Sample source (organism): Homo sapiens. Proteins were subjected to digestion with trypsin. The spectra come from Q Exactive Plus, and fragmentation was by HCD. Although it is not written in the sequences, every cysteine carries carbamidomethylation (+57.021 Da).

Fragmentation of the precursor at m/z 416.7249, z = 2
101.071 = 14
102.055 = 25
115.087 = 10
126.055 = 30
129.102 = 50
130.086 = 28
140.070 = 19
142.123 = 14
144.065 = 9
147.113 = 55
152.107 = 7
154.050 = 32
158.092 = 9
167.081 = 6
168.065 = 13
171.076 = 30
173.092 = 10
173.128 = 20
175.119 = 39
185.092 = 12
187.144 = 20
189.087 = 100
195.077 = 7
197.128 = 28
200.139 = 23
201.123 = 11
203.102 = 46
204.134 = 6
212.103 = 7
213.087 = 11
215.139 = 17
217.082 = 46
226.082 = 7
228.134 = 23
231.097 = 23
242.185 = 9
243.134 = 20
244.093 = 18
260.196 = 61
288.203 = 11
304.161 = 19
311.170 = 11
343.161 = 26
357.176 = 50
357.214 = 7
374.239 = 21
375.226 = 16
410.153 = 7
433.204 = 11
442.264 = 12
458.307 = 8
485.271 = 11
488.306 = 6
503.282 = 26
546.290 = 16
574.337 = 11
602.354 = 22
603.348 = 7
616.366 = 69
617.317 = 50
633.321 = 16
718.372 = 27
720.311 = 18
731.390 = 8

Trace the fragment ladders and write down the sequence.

A neutral mass of 831.435 Da follows from the precursor at m/z 416.7249 with charge 2+.

y fragments, read from the C-terminus, starting with one water and one proton (19.018):
y1 147.113: +128.095 = K
y2 260.196: +113.083 = L/I
y3 375.226: +115.030 = D
y4 488.306: +113.080 = L/I
y5 602.354: +114.048 = N
y6 731.390: +129.036 = E
Mass difference, last y ion to MH+: 101.05 = T

Spectrum assigned to TENIDIK (calc. 831.434 Da). Telling L from I takes more than these masses.

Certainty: 98%
Labelled peaks: 260.20 is y2, 147.11 is y1, 129.10 is y1-18, 357.18 is internal ENI, 203.10 is a2, 130.09 is y1-17, 343.16 is internal NID, 102.06 is immonium E, 231.10 is b2, 602.35 is y5, 375.23 is y3, 213.09 is b2-18, 242.19 is y2-18, 731.39 is y6, 357.21 is y3-18, 488.31 is y4